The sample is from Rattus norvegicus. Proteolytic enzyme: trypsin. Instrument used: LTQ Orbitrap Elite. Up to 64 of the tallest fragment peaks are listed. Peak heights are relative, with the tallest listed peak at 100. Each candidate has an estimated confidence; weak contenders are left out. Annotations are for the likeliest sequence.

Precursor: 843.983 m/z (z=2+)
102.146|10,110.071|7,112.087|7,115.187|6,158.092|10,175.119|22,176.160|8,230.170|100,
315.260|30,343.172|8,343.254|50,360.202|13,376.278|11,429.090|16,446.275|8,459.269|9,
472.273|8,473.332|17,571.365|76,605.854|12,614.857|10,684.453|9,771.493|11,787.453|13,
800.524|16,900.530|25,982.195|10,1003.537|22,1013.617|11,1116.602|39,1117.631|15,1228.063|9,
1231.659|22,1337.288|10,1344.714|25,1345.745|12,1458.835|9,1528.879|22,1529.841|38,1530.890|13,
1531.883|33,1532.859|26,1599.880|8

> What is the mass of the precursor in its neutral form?
The neutral mass is 1685.951 Da, from (m/z − 1.00728) × 2.

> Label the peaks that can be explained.
175.12 (y1 +R); 360.20 (y4 +GAG); 459.27 (y5 +V); 787.45 (y8 +LNT); 1116.60 (y11 +ISE); 1344.71 (y13 +LD); 343.25 (b1 +(tmt)-L); 571.37 (b3 +LD); 684.45 (b4 +I); 771.49 (b5 +S); 900.53 (b6 +E); 1013.62 (b7 +L); 158.09 (y1-NH3); 343.17 (y4-NH3); 315.26 (a1); 112.09 (imm R-NH3); 230.17 (whole tag)

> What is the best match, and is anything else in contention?
(tmt)-LLDISELNTVGAGR
How sure: very strong, 99%

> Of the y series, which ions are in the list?
y1, y4, y5, y8, y11 and y13.